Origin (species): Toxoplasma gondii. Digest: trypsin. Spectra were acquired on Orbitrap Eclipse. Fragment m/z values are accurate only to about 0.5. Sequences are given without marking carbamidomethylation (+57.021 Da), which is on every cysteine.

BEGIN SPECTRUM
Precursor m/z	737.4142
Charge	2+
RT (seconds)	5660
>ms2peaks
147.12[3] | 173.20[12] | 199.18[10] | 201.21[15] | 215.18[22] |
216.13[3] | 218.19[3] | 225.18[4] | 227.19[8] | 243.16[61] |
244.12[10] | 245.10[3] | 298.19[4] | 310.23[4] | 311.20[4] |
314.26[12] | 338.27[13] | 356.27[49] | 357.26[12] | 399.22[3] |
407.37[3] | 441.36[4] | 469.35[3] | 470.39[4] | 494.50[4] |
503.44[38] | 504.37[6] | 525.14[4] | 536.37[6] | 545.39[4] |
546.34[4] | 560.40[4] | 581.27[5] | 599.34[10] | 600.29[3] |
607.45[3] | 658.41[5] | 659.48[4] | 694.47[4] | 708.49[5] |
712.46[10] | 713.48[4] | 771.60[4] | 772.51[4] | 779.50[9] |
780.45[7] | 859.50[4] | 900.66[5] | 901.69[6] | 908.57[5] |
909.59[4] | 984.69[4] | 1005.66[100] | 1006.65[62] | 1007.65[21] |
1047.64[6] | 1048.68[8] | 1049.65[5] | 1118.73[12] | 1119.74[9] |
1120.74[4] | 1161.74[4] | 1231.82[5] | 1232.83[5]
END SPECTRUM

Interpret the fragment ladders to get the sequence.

The 2+ precursor ion, m/z 737.4142, has neutral mass 1472.814 Da.

y ladder (C-terminus first), start = water + proton (19.018):
y1 147.12: +128.10 = K/Q
y3 407.37: +260.25 = tentatively E + M, or F + L/I, or L/I + M(+15.99), or P + Y, order unknown
y4 536.37: +129.00 = E
y5 607.45: +71.08 = A
y6 708.49: +101.04 = T
y7 779.50: +71.01 = A
y8 908.57: +129.07 = E
y9 1005.66: +97.09 = P
y10 1118.73: +113.07 = L/I
y11 1231.82: +113.09 = L/I
What is left from the last y ion to MH+: 242.00 = tentatively E + L/I, or K/Q + N, order unknown

The b-ion series, read from the N-terminus, with a start of 1.007 (one proton):
b2 243.16: +242.15 = tentatively E + L/I, or K/Q + N, order unknown
b3 356.27: +113.11 = L/I
b4 469.35: +113.08 = L/I

That gives {242.15}LLPEATAE{260.25}(K/Q); these steps do not settle the rest. Each L may be isoleucine.

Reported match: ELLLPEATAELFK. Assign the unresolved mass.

Gap 242.15 -> EL (242.127)
Gap 260.25 -> LF (260.152)
Total: 1472.813 Da calculated, 1472.814 Da from the precursor.

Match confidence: high
Fragment ions: 147.12 is y(1)+, 407.37 is y(3)+, 536.37 is y(4)+, 607.45 is y(5)+, 708.49 is y(6)+, 779.50 is y(7)+, 908.57 is y(8)+, 1005.66 is y(9)+, 503.44 is y(9)++, 1118.73 is y(10)+, 1231.82 is y(11)+, 243.16 is b(2)+, 356.27 is b(3)+, 469.35 is b(4)+, 225.18 is b(2)-H2O+, 338.27 is b(3)-H2O+, 215.18 is a(2)+, 441.36 is a(4)+, 357.26 is b(3)+ isotope, 1006.65 is y(9)+ isotope, 1119.74 is y(10)+ isotope, 1232.83 is y(11)+ isotope